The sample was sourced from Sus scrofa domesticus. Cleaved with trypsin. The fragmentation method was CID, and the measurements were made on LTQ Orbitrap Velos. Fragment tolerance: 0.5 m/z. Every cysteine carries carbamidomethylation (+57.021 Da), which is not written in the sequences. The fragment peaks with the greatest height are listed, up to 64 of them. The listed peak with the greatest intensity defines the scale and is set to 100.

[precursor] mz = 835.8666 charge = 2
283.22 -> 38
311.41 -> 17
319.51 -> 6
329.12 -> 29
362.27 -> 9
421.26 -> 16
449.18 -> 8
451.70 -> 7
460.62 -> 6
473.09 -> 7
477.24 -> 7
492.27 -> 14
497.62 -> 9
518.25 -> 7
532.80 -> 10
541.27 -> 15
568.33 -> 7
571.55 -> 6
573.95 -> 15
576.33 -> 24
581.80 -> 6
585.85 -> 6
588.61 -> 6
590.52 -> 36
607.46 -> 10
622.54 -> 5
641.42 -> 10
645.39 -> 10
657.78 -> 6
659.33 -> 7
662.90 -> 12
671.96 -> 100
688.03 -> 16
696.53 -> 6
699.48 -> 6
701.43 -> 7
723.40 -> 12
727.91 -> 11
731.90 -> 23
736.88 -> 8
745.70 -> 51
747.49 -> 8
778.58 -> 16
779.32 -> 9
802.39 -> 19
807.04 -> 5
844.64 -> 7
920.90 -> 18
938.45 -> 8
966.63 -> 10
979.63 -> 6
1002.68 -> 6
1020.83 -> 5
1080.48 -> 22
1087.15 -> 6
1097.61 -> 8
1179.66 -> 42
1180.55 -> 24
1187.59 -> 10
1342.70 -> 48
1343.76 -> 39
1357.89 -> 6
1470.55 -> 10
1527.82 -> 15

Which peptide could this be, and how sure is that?
DSHHPASSFNVYFY
Confidence: high
Competing matches: none close

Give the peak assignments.
| m/z | ion |
|---|---|
| 329.12 | y2 |
| 449.18 | a4 |
| 477.24 | b4 |
| 492.27 | y3 |
| 590.52 | b11^2+ |
| 645.39 | b6 |
| 671.96 | b12^2+ |
| 745.70 | b13^2+ |
| 778.58 | y13^2+ |
| 938.45 | a9 |
| 966.63 | b9 |
| 1080.48 | b10 |
| 1097.61 | y9 |
| 1179.66 | b11 |
| 1180.55 | b11 isotope |
| 1342.70 | b12 |
| 1343.76 | b12 isotope |

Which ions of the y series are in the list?
y2, y3, y9 and y13.

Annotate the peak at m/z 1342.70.
Ion: b12. m/z: 1342.70. Corresponds to the first 12 residues (DSHHPASSFNVY), charge 1+.